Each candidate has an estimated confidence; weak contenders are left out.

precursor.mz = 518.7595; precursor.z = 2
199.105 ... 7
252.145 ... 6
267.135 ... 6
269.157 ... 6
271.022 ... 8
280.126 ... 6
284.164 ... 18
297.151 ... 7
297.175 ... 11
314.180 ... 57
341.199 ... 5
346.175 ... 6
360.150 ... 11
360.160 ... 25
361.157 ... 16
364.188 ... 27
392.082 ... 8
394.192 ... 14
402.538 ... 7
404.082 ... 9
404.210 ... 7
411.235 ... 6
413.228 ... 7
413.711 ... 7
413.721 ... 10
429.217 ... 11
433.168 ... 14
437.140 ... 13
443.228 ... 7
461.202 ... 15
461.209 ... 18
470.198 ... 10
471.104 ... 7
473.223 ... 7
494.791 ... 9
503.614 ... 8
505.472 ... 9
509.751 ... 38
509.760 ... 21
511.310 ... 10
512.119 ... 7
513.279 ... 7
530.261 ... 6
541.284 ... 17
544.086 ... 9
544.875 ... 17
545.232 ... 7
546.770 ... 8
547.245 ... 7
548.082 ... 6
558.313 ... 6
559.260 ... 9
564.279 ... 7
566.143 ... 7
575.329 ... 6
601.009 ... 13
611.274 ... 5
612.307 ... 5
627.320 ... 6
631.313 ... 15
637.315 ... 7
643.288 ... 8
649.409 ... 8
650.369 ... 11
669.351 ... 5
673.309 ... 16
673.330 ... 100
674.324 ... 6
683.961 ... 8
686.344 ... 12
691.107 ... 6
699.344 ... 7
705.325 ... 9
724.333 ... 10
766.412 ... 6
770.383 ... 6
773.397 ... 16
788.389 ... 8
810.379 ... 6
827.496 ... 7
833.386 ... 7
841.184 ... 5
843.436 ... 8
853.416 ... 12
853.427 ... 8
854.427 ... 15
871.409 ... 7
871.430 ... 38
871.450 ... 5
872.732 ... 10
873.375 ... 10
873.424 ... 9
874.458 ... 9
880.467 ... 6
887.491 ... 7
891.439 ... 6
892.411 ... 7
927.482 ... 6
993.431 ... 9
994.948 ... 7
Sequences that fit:
#1 KGQPFDPTF, 0.99
Mods: none; Calculated monoisotopic mass: 1035.5025 Da; Precursor error: +1.8 ppm; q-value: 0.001; Protein's organism: Mus musculus; Observed mass: 1035.504 Da
What each peak is: 267.135 y2; 297.151 b3-NH3; 314.180 b3; 346.175 y3-H2O; 364.188 y3; 411.235 b4; 461.202 y4-H2O; 509.751 precursor-H2O++; 541.284 b5-NH3; 673.330 b6; 705.325 y6-H2O; 770.383 b7; 833.386 y7-H2O; 843.436 a8; 853.416 b8-H2O; 871.430 b8

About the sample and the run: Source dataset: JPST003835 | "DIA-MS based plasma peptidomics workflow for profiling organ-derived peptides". Sampled organism(s): Mus musculus. Sample conditions: material: plasma; extract: endogenous peptide extract. No digest: the peptides were measured without adding a protease. Tandem mass spectra were obtained on timsTOF HT.